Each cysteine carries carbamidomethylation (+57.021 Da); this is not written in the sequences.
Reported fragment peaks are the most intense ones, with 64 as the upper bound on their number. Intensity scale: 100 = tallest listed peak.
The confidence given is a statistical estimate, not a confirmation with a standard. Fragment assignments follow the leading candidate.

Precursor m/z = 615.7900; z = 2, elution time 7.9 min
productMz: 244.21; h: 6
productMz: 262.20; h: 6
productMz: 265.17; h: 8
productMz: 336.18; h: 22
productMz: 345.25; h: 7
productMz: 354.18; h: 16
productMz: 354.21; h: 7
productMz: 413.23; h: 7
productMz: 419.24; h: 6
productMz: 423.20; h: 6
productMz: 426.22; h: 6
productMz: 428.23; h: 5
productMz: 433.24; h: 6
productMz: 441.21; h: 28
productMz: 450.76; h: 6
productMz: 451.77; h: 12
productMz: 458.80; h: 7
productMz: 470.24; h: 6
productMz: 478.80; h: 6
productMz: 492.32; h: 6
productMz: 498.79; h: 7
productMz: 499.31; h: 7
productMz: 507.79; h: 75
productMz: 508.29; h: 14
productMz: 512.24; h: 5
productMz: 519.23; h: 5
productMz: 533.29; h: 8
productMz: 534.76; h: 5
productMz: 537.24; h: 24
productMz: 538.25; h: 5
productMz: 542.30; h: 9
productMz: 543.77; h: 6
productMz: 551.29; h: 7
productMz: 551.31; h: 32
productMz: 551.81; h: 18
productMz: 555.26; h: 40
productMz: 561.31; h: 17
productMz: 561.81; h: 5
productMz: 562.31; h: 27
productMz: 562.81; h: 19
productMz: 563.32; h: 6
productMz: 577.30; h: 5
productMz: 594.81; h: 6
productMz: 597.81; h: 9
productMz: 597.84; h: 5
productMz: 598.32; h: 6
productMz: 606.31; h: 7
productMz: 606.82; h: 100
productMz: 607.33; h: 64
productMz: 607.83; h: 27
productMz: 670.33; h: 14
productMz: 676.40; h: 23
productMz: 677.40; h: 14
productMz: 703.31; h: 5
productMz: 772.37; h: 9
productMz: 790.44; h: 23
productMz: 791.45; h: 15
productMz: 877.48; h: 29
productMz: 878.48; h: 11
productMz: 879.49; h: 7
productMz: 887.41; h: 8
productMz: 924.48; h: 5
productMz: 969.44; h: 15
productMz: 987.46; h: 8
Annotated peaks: 244.21 = y2, 345.25 = y3, 492.32 = y4, 676.40 = y6, 790.44 = y7, 877.48 = y8, 507.79 = y9^2, 551.31 = y10^2, 354.18 = b3, 441.21 = b4, 555.26 = b5, 987.46 = b9, 561.31 = y5-H2O, 562.31 = y5-NH3, 336.18 = b3-H2O, 423.20 = b4-H2O, 537.24 = b5-H2O, 969.44 = b9-H2O, 413.23 = a4, 606.82 = p-H2O^2, 791.45 = y7 M+1, 878.48 = y8 M+1
Best hit: ESHSNPSFTPK [firm]
Modified residues: none | Monoisotopic mass: 1229.5677 Da | Matched intensity: 57% | Protein's organism: Saccharomyces cerevisiae | Observed mass: 1229.565 Da

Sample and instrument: Taxonomy: Saccharomyces cerevisiae. Label-free proteomics of vacuoles isolated from wild-type and vps35Δ (retromer-deficient) Saccharomyces cerevisiae BY4741 cells harvested at stationary phase. The aim is to identify retromer cargoes that accumulate on vacuoles when retromer fails and that promote vacuolar membrane curvature linked to lipid droplet degradation. Experimental condition: strain: BY4741; material: isolated vacuoles; genotype: vps35 deletion; time: stationary phase. The proteins were cleaved with trypsin. Fragments were measured at unit resolution, so match them within 0.5 m/z.